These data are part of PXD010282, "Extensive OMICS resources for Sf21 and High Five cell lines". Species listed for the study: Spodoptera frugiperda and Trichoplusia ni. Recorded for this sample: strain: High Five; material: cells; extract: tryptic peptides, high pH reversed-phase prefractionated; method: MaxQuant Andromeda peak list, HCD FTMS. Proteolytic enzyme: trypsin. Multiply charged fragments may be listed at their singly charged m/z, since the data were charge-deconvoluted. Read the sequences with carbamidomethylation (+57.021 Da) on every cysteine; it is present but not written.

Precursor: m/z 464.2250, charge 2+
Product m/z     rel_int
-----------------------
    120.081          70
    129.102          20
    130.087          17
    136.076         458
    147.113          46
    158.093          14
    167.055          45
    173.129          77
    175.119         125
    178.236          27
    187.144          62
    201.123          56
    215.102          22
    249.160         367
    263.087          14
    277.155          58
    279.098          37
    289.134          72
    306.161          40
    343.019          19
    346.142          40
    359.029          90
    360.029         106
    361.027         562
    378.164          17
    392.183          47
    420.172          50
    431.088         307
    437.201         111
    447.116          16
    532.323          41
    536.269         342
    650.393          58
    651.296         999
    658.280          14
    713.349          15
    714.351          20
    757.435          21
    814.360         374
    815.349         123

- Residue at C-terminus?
  R = arginine.

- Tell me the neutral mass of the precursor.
  Evaluating 2 × (m/z − 1.00728) gives 926.435 Da.

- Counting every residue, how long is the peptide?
  7 residues long.

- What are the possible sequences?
  LYDVMMR (confidence 99%)

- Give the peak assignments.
  imm(Y)	136.076
y1-NH3	158.093
y1	175.119
DV internal	215.102
a2	249.160
MM internal	263.087
b2	277.155
YD internal	279.098
y2-NH3	289.134
y2	306.161
DVM internal	346.142
YDV internal	378.164
b3	392.183
y3-NH3	420.172
y3	437.201
y4	536.269
y5	651.296
y6	814.360